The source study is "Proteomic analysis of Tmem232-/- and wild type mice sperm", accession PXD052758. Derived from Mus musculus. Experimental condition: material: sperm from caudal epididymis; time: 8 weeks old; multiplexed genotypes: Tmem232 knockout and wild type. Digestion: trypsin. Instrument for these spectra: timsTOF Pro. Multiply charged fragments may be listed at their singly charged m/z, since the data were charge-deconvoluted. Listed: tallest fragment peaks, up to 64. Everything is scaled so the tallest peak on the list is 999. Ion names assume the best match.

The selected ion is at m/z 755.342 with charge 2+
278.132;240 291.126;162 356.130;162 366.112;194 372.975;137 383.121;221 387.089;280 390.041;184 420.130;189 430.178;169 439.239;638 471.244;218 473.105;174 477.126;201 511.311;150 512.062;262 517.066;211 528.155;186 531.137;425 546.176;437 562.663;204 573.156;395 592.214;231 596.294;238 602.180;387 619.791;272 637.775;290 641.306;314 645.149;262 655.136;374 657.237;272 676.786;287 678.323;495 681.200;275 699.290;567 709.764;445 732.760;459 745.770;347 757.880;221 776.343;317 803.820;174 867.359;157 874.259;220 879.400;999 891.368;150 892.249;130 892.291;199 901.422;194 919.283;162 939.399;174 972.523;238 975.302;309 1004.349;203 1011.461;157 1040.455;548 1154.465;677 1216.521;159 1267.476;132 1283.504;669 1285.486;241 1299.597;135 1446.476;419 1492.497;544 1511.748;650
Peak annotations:
y6 678.32
y8 +SN 879.40
y10 +DC[+57.0215] 1154.47
y11 +E 1283.50
b4 471.24
Likeliest peptide: IIEDC[+57.0215]SNSDETVK [90%]
Modified residues: carbamidomethylation on C5
Chemical formula: C60H100N16O27S
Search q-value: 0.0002
Precursor neutral mass: 1508.669 Da
Order not fixed by the main ion series: S6-N7, S8-K13